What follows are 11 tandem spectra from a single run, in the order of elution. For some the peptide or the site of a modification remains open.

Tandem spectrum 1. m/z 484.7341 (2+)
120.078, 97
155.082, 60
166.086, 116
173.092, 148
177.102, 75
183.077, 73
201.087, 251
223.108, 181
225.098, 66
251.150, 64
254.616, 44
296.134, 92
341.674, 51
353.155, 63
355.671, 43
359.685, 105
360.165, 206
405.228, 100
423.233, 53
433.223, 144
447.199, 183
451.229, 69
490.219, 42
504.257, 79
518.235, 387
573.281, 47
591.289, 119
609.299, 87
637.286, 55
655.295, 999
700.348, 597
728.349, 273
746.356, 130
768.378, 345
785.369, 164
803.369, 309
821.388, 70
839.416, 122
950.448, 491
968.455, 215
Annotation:
166.086: y1
173.092: a2
183.077: b2-H2O
201.087: b2
223.108: y2
225.098: SH internal
251.150: LH internal
296.134: HAS internal
353.155: ASHG internal
360.165: y3
423.233: a4
433.223: b4-H2O
447.199: y4
451.229: b4
504.257: b5-H2O
518.235: y5
591.289: b6-H2O
609.299: b6
637.286: y6-H2O
655.295: y6
728.349: b7-H2O
746.356: b7
768.378: y7
785.369: b8-H2O
839.416: y8
968.455: p
Possible sequences:
1) EALHASHGF: 0.99
Elemental formula: C43H61N13O13
Measured neutral mass: 967.454 Da

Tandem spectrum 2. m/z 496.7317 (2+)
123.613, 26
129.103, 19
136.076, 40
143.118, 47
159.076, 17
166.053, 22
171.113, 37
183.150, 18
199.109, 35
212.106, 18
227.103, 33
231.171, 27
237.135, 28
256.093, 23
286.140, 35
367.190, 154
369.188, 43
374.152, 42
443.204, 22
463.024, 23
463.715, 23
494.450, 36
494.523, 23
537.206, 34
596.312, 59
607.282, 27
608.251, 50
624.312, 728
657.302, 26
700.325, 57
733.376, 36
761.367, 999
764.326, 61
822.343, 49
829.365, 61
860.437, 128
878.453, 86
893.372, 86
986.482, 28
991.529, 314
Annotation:
136.076: Y immonium
143.118: a2
166.053: y1
171.113: b2
286.140: b3
367.190: b4-H2O
374.152: y3
537.206: y4
608.251: y5
822.343: y7
893.372: y8
Possible sequences:
1) VADVAYHAM(ox): 0.99
Elemental formula: C43H65N11O14S
Measured neutral mass: 991.449 Da

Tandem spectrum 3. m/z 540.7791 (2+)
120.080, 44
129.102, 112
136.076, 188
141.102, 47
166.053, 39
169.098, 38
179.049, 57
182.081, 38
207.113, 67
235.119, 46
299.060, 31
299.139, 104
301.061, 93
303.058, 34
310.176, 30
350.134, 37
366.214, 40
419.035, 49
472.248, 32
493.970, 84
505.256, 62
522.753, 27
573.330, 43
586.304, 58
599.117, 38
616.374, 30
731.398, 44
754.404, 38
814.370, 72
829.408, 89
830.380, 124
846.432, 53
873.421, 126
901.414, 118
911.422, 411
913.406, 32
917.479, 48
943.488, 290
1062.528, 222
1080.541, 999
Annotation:
235.119: b2
472.248: y8++
616.374: y5
731.398: y6
829.408: y7-NH3
846.432: y7
943.488: y8
1080.541: p
Possible sequences:
1) HPDDIQSRL: 0.90
Elemental formula: C45H73N15O16
Measured neutral mass: 1079.544 Da

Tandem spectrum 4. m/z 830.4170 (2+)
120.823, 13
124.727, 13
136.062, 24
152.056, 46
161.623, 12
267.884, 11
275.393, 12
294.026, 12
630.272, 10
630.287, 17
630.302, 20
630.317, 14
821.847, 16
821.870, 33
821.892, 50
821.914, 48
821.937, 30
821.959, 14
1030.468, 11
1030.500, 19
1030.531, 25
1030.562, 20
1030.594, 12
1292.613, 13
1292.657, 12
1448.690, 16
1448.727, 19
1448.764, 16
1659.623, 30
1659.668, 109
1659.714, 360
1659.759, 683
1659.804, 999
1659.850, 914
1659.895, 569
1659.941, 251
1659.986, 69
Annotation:
630.302: b5
821.892: p-NH3++
1030.531: y9
1292.613: y11
1448.727: y12
Possible sequences:
1) NPRFDENAVVRNTQ: 0.60
Measured neutral mass: 1658.819 Da

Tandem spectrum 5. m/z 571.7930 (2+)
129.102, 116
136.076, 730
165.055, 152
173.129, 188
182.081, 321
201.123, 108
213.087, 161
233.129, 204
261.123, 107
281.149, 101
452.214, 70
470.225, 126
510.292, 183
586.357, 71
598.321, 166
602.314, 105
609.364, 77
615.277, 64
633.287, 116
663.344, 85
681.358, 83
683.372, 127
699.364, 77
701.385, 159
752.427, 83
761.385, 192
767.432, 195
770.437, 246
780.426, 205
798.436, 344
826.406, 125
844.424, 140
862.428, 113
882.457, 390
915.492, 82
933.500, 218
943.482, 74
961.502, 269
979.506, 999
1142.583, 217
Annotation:
136.076: Y immonium
173.129: TV-CO internal
182.081: y1
201.123: TV internal
213.087: PD internal
233.129: a2
261.123: b2
281.149: y2
470.225: PDGTV internal
510.292: y4
598.321: PDGTVK internal
609.364: y5
615.277: b6-H2O
633.287: b6
761.385: b7
767.432: y7
844.424: b8-H2O
862.428: b8
882.457: y8
933.500: a9
943.482: b9-H2O
961.502: b9
979.506: y9
Possible sequences:
1) YPDGTVKTVY: 0.99
Elemental formula: C53H79N11O17
Measured neutral mass: 1141.571 Da

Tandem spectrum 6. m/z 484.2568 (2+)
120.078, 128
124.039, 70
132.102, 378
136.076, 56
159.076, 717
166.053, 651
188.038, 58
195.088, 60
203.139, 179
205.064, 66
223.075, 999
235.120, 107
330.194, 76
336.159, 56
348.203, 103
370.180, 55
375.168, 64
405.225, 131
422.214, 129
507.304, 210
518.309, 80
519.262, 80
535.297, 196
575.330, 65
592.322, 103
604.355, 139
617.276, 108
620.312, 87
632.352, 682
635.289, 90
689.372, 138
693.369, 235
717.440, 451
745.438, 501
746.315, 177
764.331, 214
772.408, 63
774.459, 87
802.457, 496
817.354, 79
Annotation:
159.076: y2-CH4SO
166.053: y1
195.088: HG internal
205.064: y2-H2O
223.075: y2
235.120: PH internal
330.194: b3-H2O
336.159: y3
348.203: b3
375.168: y4-H2O
405.225: b4
518.309: b5
575.330: b6
604.355: a7
620.312: y7
632.352: b7
693.369: y8-CH4SO
717.440: a8
745.438: b8
774.459: a9
802.457: b9
Possible sequences:
1) LPHGLGGIGM(ox): 0.99
Elemental formula: C42H70N12O12S
Measured neutral mass: 966.499 Da

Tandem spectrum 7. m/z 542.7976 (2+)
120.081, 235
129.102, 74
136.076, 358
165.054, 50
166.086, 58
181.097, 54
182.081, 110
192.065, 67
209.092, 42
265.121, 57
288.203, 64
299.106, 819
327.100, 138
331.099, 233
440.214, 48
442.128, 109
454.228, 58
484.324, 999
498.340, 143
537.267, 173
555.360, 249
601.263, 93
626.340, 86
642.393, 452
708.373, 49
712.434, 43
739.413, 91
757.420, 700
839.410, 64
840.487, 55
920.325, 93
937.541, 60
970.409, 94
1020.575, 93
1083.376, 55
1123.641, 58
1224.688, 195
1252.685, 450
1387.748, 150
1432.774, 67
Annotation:
181.097: b2-CH4SO
484.324: y4
537.267: b5-CH4SO
601.263: b5
712.434: y6
840.487: y7
937.541: y8
Possible sequences:
1) M(ox)PQLDPRVL: 0.99
Elemental formula: C47H81N13O14S
Measured neutral mass: 1083.581 Da

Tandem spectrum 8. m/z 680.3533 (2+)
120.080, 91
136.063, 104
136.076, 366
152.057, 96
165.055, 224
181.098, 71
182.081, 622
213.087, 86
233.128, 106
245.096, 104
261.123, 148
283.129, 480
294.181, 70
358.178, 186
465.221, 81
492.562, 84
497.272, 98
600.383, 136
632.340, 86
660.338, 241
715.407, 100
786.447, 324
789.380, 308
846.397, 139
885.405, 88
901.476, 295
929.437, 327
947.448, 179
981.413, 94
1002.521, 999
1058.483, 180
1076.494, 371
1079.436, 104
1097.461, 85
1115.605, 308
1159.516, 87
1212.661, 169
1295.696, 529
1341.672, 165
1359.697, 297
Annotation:
181.098: b2-CH4SO
245.096: b2
294.181: b3-CH4SO
358.178: b3
600.383: y5
715.407: y6
786.447: y7
901.476: y8
1002.521: y9
1115.605: y10
1212.661: y11
1359.697: p
Possible sequences:
1) M(ox)PITDADQIRAL: 0.99
Elemental formula: C57H98N16O20S
Measured neutral mass: 1358.692 Da

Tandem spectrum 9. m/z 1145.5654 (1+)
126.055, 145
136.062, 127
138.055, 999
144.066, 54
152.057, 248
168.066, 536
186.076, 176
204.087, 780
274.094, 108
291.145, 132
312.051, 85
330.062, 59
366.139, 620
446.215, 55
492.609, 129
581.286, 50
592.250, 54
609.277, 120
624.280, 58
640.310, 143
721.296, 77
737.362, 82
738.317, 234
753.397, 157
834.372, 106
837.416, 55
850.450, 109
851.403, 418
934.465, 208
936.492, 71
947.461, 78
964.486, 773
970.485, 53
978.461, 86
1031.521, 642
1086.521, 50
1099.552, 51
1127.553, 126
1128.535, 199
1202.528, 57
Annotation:
446.215: b4
581.286: a5
592.250: b5-NH3
609.277: b5
624.280: PPHYE internal
640.310: PHYEL internal
721.296: b6-NH3
737.362: PPHYEL internal
738.317: b6
753.397: PHYELI internal
834.372: b7-NH3
837.416: y6
851.403: b7
934.465: y7
936.492: a8
947.461: b8-NH3
964.486: b8
1031.521: y8
1127.553: p-H2O
1128.535: p-NH3
Possible sequences:
1) NPPHYELIY: 0.99
Elemental formula: C55H76N12O15
Measured neutral mass: 1144.558 Da

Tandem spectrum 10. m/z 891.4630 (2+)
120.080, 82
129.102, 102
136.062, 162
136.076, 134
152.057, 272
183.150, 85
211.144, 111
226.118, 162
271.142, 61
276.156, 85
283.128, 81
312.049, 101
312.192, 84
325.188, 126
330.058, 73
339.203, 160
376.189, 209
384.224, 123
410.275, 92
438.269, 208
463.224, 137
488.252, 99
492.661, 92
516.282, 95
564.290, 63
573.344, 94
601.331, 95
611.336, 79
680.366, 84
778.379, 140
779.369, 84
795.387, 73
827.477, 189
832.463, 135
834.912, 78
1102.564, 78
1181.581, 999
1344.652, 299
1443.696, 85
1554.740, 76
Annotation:
120.080: F immonium
136.076: Y immonium
183.150: a2
211.144: b2
226.118: PQ internal
276.156: y2
325.188: PQV internal
339.203: b3
410.275: a4
438.269: b4
488.252: PQVY internal
573.344: a5
601.331: b5
680.366: y5
795.387: y6
834.912: y14++
1102.564: b10
1181.581: y10
1344.652: y11
1443.696: y12
1554.740: y13-NH3
Possible sequences:
1) LPQVYPFAADLYQKE: 0.99
Elemental formula: C85H124N18O24
Measured neutral mass: 1780.911 Da

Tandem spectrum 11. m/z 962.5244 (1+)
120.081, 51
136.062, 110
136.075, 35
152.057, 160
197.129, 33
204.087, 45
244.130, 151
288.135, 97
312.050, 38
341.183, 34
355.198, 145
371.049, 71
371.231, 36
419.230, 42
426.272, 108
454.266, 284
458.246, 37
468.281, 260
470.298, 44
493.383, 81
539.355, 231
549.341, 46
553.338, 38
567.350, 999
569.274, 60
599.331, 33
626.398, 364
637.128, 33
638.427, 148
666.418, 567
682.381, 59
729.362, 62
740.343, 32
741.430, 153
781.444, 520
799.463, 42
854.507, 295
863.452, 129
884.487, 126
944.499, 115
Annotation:
136.075: Y immonium
197.129: b2
341.183: b4
355.198: PSGL internal
371.231: SGLI internal
426.272: a5
454.266: b5
468.281: PSGLI internal
539.355: a6
549.341: b6-H2O
567.350: b6
638.427: a7
666.418: b7
781.444: b8
863.452: y8
944.499: p-H2O
Possible sequences:
1) VPSGLIVDY: 0.99
Elemental formula: C45H71N9O14
Measured neutral mass: 961.517 Da

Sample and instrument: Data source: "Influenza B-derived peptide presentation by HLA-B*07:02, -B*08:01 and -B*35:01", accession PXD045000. Taxonomy: Homo sapiens. Sample details: strain: C1R.B*35:01; material: B-lymphoblastoid cells; genotype: transfected with HLA-B*35:01; treatment: uninfected; extract: HLA class I peptides immunopurified with W6/32 antibody; fraction: pool 2. Which protease was used? None; the peptides were measured undigested. The measurements were made on Q Exactive.